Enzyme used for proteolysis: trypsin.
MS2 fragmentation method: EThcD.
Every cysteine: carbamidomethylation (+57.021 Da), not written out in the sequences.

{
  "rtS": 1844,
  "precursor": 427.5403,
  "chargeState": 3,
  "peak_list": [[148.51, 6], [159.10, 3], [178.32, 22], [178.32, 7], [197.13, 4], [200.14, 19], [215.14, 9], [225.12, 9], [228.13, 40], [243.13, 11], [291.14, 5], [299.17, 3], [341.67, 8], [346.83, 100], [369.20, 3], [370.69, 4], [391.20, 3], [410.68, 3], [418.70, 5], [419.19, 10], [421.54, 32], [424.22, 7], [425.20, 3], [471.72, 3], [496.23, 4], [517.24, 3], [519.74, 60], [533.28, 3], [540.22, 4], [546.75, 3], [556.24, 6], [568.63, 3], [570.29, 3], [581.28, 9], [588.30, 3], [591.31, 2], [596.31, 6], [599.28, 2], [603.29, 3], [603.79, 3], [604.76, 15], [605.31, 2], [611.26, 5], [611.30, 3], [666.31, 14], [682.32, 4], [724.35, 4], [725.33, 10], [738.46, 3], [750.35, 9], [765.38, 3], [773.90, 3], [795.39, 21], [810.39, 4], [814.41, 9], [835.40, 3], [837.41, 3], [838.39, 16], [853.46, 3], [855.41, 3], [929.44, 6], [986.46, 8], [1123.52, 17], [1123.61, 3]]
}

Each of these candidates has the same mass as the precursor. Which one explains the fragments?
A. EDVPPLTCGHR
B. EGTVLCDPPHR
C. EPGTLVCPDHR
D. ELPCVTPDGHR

The peptide is ELPCVTPDGHR (D). The b, y, c and z ion matches total 5 for A, 3 for B, 4 for C and 17 for D.

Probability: 99%
Peak assignments:
* 159.10 = z1
* 215.14 = a2
* 225.12 = b2-H2O
* 243.13 = b2
* 291.14 = y5++
* 341.67 = y6++
* 346.83 = y9+++
* 369.20 = y3
* 391.20 = y7++
* 421.54 = parent-H2O+++
* 517.24 = c4
* 519.74 = y9++
* 581.28 = y5
* 599.28 = b5
* 666.31 = z6
* 682.32 = y6
* 765.38 = z7
* 814.41 = c7
* 929.44 = c8
* 986.46 = c9
* 1123.52 = c10